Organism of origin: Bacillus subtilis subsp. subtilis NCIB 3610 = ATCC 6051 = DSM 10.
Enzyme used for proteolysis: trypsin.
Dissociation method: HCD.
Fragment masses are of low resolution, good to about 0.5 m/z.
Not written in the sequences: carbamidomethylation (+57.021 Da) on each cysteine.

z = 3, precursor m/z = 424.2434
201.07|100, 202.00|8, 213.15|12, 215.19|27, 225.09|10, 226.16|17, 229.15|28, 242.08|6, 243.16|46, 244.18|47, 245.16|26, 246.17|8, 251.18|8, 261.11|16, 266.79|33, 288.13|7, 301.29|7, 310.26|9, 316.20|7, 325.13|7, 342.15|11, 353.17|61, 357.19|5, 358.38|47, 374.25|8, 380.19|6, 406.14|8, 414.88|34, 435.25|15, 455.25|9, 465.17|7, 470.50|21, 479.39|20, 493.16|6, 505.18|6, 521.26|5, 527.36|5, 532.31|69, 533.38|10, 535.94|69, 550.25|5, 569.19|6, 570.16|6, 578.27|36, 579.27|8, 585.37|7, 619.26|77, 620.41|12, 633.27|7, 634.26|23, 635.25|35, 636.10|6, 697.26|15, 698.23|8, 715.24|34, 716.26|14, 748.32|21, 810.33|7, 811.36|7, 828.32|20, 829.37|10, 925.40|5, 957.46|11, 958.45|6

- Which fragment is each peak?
  261.11 is y2 +NK, 374.25 is y3 +L, 521.26 is y4 +F, 578.27 is y5 +G, 715.24 is y6 +H, 358.38 is y6^2+, 828.32 is y7 +I, 414.88 is y7^2+, 957.46 is y8 +E, 479.39 is y8^2+, 535.94 is y9^2+ +I, 585.37 is y10^2+ +V, 201.07 is b2 +TV, 243.16 is y2-18, 357.19 is y3-17, 811.36 is y7-17, 579.27 is y5 isotope, 716.26 is y6 isotope, 829.37 is y7 isotope, 958.45 is y8 isotope

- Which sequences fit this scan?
  TVIEIHGFLNK
Estimated probability: 0.99
Other contenders: none found

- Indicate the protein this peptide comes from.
  Probable peptide export ATP-binding protein YydI (yydI, Q45593), residues 148 to 158.